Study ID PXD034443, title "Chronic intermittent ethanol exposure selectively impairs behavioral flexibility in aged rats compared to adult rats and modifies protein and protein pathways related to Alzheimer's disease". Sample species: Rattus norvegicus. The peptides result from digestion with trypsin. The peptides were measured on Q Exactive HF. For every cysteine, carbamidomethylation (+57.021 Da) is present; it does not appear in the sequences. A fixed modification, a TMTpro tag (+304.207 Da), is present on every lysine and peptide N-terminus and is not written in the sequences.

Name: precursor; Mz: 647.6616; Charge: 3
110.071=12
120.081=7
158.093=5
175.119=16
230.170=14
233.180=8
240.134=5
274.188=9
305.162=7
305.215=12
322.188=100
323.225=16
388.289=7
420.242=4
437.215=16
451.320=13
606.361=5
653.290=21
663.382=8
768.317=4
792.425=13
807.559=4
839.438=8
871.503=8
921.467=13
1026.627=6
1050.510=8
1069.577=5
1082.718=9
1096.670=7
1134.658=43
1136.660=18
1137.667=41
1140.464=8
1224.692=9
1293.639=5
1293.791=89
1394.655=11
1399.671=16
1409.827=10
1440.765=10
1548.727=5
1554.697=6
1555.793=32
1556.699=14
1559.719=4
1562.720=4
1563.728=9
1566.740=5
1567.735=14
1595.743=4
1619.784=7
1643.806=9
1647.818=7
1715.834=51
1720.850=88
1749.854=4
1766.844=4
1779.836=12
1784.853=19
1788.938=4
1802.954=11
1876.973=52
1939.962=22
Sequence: KTGMM[Oxidation]DTDDFR
Estimated confidence: good, 95%
PTMs: oxidation on M5
Formula: C69[13C]14H135N17[15N]4O27S2
Calculated monoisotopic mass: 1939.9629 Da
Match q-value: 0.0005
Order not fixed by the main ion series: K1-M4, T7-D8
Peak annotations: 322.188 y2, 1555.793 b9-CH4SO, 653.290 y5, 437.215 y3, 175.119 y1, 305.215 whole tag, 1440.765 b8-CH4SO, 1224.692 b6-CH4SO, 1140.464 y10-CH4SO, 120.081 immonium F, 305.162 y2-NH3, 1619.784 b9, 1026.627 b4, 158.093 y1-NH3, 768.317 y6, 1766.844 b10